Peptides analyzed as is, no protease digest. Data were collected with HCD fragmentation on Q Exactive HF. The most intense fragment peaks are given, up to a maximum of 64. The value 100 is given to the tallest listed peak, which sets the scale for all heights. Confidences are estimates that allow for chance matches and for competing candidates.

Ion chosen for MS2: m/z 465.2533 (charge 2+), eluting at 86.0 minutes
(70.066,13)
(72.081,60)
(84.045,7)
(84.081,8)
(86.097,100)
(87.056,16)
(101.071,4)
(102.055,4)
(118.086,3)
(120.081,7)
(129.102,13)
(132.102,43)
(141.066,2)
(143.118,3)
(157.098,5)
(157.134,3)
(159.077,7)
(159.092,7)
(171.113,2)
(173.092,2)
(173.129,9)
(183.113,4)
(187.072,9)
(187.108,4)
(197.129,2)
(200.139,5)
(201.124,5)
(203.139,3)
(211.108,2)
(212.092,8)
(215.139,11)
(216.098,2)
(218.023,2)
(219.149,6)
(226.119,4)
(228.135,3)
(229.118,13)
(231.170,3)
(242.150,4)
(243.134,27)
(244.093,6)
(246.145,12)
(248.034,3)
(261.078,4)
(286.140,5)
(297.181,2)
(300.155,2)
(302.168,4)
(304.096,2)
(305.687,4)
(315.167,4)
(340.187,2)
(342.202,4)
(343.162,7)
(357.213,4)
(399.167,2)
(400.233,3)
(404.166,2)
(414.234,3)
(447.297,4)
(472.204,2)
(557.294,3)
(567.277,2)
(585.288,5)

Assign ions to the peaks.
immonium V 72.081
immonium E-H2O 84.045
immonium L/I 86.097
immonium N 87.056
immonium E 102.055
internal-VG-CO 129.102
y1 132.102
internal-VG 157.098
internal-GE-CO 159.077
internal-GE 187.072
a2 215.139
y2-H2O 228.135
y2-NH3 229.118
b2 243.134
internal-GEG 244.093
y2 246.145
internal-EVG 286.140
b3 342.202
internal-VGEG 343.162
a6 557.294
b6-H2O 567.277
b6 585.288

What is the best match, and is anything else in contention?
{"IEVGEGVNL": "fairly high"}

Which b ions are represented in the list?
b2, b3 and b6.

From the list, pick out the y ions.
y1 and y2.

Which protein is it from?
Paraneoplastic antigen-like protein 8A (PNMA8A, Q86V59), residues 71 to 79.

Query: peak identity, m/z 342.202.
At m/z 342.202 the ion is b3, which denotes the first 3 residues (IEV), charge 1+.